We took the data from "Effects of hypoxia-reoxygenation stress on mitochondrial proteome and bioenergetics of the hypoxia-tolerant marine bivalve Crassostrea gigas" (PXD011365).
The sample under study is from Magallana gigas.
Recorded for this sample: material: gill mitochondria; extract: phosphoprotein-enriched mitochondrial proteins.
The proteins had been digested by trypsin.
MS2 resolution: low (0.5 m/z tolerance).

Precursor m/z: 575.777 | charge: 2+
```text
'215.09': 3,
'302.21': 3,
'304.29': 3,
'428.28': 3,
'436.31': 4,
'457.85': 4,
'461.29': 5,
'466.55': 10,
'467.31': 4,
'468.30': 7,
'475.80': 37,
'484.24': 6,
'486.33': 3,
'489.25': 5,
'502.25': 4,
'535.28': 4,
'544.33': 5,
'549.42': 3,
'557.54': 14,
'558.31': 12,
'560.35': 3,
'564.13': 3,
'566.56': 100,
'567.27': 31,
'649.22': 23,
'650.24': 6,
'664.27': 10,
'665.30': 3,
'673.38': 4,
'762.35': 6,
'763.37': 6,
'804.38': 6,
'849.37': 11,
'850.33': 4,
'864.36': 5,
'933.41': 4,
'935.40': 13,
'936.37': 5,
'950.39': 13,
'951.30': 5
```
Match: SLTSLC(+57.02)NAER
Match probability: 0.99
Mods: carbamidomethylation on C6
Precursor neutral mass: 1149.539 Da
Order not fixed by the main ion series: S1-L2, N7-A8, E9-R10
Annotation:
304.29 → y2
489.25 → y4
649.22 → y5
762.35 → y6
849.37 → y7
950.39 → y8
475.80 → y8²⁺
302.21 → b3
502.25 → b5
933.41 → y8-NH3
484.24 → b5-H2O
566.56 → p-H2O²⁺
650.24 → y5 iso1
850.33 → y7 iso1
951.30 → y8 iso1